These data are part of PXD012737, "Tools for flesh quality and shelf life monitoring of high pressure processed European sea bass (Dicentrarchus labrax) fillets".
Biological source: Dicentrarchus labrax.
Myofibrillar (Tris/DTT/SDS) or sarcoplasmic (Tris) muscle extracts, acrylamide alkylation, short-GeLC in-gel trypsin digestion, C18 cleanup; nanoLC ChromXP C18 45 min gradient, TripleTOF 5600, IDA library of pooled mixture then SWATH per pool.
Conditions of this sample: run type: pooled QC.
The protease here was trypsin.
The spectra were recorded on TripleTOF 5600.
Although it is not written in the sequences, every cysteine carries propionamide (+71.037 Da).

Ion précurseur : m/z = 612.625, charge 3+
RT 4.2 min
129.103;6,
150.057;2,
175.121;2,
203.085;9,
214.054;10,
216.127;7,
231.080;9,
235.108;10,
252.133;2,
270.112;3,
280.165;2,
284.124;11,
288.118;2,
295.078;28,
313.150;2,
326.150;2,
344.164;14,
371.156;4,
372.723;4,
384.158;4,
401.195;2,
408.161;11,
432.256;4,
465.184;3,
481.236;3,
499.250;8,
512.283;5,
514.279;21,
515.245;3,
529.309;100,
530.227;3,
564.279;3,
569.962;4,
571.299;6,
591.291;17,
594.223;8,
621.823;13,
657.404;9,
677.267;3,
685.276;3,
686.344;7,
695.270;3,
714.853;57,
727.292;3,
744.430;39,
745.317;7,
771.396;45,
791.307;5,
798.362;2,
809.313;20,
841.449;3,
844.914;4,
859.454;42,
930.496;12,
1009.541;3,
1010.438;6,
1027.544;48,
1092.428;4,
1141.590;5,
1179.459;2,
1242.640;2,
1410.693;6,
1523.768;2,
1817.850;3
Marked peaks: {"175.121": "y1", "432.256": "y4", "529.309": "y5", "657.404": "y6", "744.430": "y7", "372.723": "y7^2", "859.454": "y8", "930.496": "y9", "1027.544": "y10", "514.279": "y10^2", "1141.590": "y11", "571.299": "y11^2", "1242.640": "y12", "621.823": "y12^2", "686.344": "y13^2", "714.853": "y14^2", "771.396": "y15^2", "844.914": "y16^2", "295.078": "b2", "408.161": "b3", "465.184": "b4", "594.223": "b5", "695.270": "b6", "809.313": "b7", "1092.428": "b10", "1179.459": "b11", "512.283": "y5-NH3", "841.449": "y8-H2O", "1009.541": "y10-H2O", "1410.693": "y14-H2O", "1523.768": "y15-H2O", "231.080": "b2-CH4SO", "344.164": "b3-CH4SO", "530.227": "b5-CH4SO", "677.267": "b6-H2O", "745.317": "b7-CH4SO", "791.307": "b7-H2O", "591.291": "parent-CH4SO^3", "284.124": "internal-PAD", "288.118": "internal-GET", "313.150": "internal-TNP", "371.156": "internal-PADS", "499.250": "internal-PADSK"}
ID: M[Oxidation]M[Oxidation]LGETNPADSKPGSIR
Est. probability: 99%
Mods: oxidation on M1 and oxidation on M2
Formula: C74H126N22O28S2
Bond coverage: 14 of 16
Source protein: Nucleoside diphosphate kinase B (LOC127374644, A0A8C4HBL2)
Neutral mass: 1834.853 Da